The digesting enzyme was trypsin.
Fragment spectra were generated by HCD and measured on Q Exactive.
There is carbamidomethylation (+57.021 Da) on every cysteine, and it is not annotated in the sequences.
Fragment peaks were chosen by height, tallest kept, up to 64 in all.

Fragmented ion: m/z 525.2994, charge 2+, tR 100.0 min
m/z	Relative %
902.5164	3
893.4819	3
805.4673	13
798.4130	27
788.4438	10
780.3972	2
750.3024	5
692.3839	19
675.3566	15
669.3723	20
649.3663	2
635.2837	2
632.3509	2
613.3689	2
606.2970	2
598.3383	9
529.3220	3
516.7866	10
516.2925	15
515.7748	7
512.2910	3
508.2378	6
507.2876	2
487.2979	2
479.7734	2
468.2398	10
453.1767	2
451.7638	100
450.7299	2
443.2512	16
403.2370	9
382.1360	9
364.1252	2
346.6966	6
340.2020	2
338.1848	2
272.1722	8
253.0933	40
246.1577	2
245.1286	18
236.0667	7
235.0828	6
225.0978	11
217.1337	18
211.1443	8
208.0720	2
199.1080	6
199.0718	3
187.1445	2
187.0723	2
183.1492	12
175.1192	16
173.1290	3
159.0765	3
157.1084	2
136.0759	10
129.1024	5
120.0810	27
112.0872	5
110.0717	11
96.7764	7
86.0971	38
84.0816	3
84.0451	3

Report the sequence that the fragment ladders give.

Neutral mass 1048.584 Da (precursor m/z 525.2994, 2+).

For the y series, read from the C-terminus and start from water plus a proton (19.018):
y1 175.1192: +156.1014 = R
y2 272.1722: +97.0530 = P
y4 529.3220: +257.1498 = tentatively E + K, or R + T, order unknown
y5 692.3839: +163.0619 = Y
y6 805.4673: +113.0834 = L/I
y7 902.5164: +97.0491 = P
MH+ exceeds the last y ion by 147.08, corresponding to F

These singly charged ions give only part of the sequence: FPLY(257.1498 Da)PR. L stands for leucine or isoleucine, which have the same mass.

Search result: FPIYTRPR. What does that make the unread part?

TR weighs 257.149, for the gap of 257.1498.
Whole peptide: calculated 1048.582 Da, measured 1048.584.

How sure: 0.99
Matched peaks: 451.7638 y_7(2+) | 86.0971 immonium L/I | 120.0810 immonium F | 692.3839 y_5 | 245.1286 b_2 | 217.1337 a_2 | 443.2512 y_7-17(2+) | 175.1192 y_1 | 675.3566 y_5-17 | 516.2925 p-18(2+) | 805.4673 y_6 | 183.1492 internal-PI-28 | 516.7866 p-17(2+) | 136.0759 immonium Y | 788.4438 y_6-17 | 403.2370 y_6(2+) | 272.1722 y_2 | 211.1443 internal-PI | 346.6966 y_5(2+) | 112.0872 immonium R-17 | 902.5164 y_7 | 529.3220 y_4 | 512.2910 y_4-17 | 338.1848 y_5-17(2+) | 340.2020 b_3-18 | 157.1084 y_1-18